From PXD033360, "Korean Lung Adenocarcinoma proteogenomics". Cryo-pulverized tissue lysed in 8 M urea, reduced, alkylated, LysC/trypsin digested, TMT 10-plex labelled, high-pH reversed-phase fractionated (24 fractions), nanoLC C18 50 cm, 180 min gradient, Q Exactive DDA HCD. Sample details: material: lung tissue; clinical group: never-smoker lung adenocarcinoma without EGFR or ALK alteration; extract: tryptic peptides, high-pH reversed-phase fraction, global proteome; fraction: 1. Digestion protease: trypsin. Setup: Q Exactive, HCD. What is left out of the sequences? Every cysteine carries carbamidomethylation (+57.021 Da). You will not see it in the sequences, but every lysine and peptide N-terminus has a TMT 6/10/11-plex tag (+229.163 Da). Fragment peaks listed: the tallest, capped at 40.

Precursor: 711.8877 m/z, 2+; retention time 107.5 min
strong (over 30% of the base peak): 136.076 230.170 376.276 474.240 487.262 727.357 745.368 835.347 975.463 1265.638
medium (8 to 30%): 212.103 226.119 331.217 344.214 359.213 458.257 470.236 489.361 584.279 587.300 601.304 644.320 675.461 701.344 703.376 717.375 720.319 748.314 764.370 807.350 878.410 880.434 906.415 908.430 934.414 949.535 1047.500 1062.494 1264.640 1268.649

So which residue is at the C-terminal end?
K, lysine.

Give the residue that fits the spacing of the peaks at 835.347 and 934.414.
The peaks are 99.067 apart, matching valine (V) with residue mass 99.068.

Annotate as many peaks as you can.
376.276 -> y1, 489.361 -> y2, 675.461 -> y4, 949.535 -> y6, 359.213 -> b1, 474.240 -> b2, 748.314 -> b4, 835.347 -> b5, 934.414 -> b6, 1047.500 -> b7, 331.217 -> a1, 720.319 -> a4, 807.350 -> a5, 906.415 -> a6, 703.376 -> prec-NH3++, 230.170 -> tag ion

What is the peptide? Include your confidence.
EDNCSVLK
Estimated probability: 99%

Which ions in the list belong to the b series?
b1, b2, b4, b5, b6 and b7.

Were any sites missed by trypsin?
No missed sites.